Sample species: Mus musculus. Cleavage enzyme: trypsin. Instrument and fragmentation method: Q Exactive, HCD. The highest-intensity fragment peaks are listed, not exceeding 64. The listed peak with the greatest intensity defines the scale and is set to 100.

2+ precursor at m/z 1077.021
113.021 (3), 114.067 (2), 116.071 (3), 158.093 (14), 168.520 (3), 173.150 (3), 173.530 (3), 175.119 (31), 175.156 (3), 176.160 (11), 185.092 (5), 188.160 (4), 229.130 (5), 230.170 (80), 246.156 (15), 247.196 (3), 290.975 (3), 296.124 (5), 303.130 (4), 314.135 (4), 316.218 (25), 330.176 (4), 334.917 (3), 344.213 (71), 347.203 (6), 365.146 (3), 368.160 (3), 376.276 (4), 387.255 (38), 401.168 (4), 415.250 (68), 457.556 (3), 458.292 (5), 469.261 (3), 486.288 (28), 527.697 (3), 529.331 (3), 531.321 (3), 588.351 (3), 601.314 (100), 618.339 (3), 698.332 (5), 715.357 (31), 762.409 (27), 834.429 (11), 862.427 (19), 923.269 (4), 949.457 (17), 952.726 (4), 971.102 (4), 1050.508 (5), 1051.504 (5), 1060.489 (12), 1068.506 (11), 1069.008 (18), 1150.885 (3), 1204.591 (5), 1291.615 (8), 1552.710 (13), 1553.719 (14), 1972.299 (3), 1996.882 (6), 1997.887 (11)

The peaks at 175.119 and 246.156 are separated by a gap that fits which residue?
The match is alanine (A): gap 71.037, residue mass 71.037.

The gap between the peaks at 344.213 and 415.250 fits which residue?
Taking the difference yields 71.037, in agreement with alanine (A), residue mass 71.037.

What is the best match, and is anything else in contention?
(tmt)-NAADNFSEPSESSGAITAR (99%)

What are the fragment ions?
y1-NH3 at 158.093, y1 at 175.119, int PS at 185.092, y2-NH3 at 229.130, intact tag at 230.170, y2 at 246.156, int SEP-H2O at 296.124, int SSGA at 303.130, int SEP at 314.135, a1 at 316.218, y3-NH3 at 330.176, b1 at 344.213, y3 at 347.203, a2 at 387.255, int SEPS at 401.168, b2 at 415.250, a3 at 458.292, b3-NH3 at 469.261, b3 at 486.288, y5 at 531.321, y6 at 588.351, b4 at 601.314, b5-NH3 at 698.332, b5 at 715.357, y8 at 762.409, a6 at 834.429, b6 at 862.427, b7 at 949.457, b8-H2O at 1060.489, precursor-NH3(2+) at 1068.506, precursor-NH3(2+)+i at 1069.008, y12 at 1204.591, y13 at 1291.615, y15 at 1552.710, y15+i at 1553.719

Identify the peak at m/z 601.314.
The identity of the m/z 601.314 peak is b4: the first 4 residues (NAAD), charge 1+.